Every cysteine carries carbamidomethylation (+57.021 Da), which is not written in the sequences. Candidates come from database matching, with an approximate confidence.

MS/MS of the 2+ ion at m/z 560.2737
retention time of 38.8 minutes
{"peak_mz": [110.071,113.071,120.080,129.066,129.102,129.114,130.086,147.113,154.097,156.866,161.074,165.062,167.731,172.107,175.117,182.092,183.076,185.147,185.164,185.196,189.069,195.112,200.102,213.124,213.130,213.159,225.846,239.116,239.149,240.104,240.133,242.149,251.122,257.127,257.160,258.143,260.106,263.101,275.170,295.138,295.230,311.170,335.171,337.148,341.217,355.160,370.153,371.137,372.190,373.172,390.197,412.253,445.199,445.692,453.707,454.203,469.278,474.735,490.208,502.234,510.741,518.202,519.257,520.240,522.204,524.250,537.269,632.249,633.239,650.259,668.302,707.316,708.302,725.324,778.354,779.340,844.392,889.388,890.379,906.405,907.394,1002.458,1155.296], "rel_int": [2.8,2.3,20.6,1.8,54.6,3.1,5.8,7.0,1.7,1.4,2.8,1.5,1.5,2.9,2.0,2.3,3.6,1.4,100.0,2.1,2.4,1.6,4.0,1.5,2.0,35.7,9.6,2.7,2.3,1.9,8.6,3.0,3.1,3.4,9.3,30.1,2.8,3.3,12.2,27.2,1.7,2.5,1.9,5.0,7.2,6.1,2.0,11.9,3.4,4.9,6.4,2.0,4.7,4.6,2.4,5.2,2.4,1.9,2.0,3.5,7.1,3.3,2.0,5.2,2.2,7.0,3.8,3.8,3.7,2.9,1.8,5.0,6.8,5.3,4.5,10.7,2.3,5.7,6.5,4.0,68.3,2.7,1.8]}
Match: unassigned
Neutral mass: 1118.533 Da

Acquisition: Material from Homo sapiens was analysed. PBAF (expressed in Expi293F cells) mixed 1:1 with acetylated nucleosome plus ADP-BeF3, cross-linked with DSS, acetone precipitated, reduced, alkylated, trypsin digested, C18 desalted; EASY-nLC, Q Exactive DDA, pLink2 analysis. Digestion enzyme: trypsin. Fragmentation was carried out by HCD, with Q Exactive as the instrument.